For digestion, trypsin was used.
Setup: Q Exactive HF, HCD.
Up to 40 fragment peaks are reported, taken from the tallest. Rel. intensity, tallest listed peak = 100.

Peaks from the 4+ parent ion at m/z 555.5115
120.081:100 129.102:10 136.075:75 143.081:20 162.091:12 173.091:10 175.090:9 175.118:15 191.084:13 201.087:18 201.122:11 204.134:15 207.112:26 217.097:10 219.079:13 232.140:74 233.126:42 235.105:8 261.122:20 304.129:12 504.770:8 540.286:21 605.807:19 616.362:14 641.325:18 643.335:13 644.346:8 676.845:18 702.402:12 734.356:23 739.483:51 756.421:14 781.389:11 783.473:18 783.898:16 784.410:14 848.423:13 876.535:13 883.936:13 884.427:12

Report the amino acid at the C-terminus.
R, that is, arginine.

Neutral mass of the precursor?
Multiplying (m/z − 1.00728) by 4 gives a neutral mass of 2218.017 Da.

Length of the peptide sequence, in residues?
21 residues in total.

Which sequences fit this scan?
FSSMAEVDAAMAARPHSIDGR
Assignment confidence: very high

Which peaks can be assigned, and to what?
120.081,immonium F
232.140,y2
207.112,a2
734.356,y14^2+
540.286,y10^2+
143.081,int AA
605.807,y11^2+
676.845,y13^2+
201.087,int AE
641.325,y12^2+
783.898,y15^2+
175.118,y1
191.084,int SM-28
848.423,y16^2+
883.936,y17^2+
219.079,int SM
304.129,b3-18
781.389,y7
201.122,int SI
173.091,int AE-28
217.097,b2-18
235.105,b2
504.770,y9^2+

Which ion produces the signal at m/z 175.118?
The peak at m/z 175.118 comes from y1, that is, the last residue (R), charge 1+.

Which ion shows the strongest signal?
Identity of m/z 120.081: immonium F - the immonium ion of phenylalanine.